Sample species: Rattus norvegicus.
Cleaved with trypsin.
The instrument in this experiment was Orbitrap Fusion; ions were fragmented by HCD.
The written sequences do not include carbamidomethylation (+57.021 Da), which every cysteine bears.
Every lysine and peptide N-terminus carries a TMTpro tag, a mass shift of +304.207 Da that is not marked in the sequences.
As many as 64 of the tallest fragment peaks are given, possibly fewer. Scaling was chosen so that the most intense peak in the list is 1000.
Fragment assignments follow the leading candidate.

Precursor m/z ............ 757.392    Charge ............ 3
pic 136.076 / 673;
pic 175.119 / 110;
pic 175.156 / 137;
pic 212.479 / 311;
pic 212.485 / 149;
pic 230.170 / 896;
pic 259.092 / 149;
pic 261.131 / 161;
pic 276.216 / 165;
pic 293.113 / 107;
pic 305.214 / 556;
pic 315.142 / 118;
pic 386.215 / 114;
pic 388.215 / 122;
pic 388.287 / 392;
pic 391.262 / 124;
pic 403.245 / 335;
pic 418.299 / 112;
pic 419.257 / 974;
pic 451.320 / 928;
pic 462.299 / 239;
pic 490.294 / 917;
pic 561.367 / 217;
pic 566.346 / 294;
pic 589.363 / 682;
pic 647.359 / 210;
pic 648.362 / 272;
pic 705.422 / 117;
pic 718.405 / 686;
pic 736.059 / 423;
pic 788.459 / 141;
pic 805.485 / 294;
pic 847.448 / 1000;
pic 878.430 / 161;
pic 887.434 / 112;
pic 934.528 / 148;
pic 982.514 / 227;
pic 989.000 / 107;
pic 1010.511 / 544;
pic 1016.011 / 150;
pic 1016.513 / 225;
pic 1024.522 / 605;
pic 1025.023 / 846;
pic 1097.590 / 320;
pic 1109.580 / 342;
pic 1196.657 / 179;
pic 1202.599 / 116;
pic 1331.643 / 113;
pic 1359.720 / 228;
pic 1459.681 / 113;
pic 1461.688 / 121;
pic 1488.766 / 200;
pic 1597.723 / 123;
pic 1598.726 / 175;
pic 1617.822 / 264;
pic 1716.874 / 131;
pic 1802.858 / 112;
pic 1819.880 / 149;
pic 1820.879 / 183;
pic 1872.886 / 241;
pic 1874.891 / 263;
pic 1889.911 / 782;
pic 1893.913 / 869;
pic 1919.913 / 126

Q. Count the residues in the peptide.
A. Length: 13 residues.

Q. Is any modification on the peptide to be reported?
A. Yes, the peptide is modified: oxidation on M10.

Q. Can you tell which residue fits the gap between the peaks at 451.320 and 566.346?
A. The spacing comes out at 115.026. That corresponds to aspartate (D), residue mass 115.027.

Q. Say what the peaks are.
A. y1 (451.320), y2 (566.346), b1 (419.257), b2 (490.294), b3 (589.363), b4 (718.405), b5 (847.448), b6 (1010.511), b7 (1109.580), y3-NH3 (705.422), y4-CH4SO (805.485), y5-CH4SO (934.528), y6-CH4SO (1097.590), y7-CH4SO (1196.657), y8-CH4SO (1359.720), y9-CH4SO (1488.766), y11-CH4SO (1716.874), a1 (391.262), a2 (462.299), a3 (561.367), a6 (982.514), p-CH4SO³⁺ (736.059), Imm-Y (136.076), cleaved tag (305.214)

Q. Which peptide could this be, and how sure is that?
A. NAVEEYVYEM[Oxidation]RDK (prob. 99%)

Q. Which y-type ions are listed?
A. y1 and y2.

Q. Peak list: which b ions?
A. b1, b2, b3, b4, b5, b6 and b7.

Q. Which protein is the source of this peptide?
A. Heat shock 70 kDa protein 4 (Hspa4, O88600), residues 619 to 631.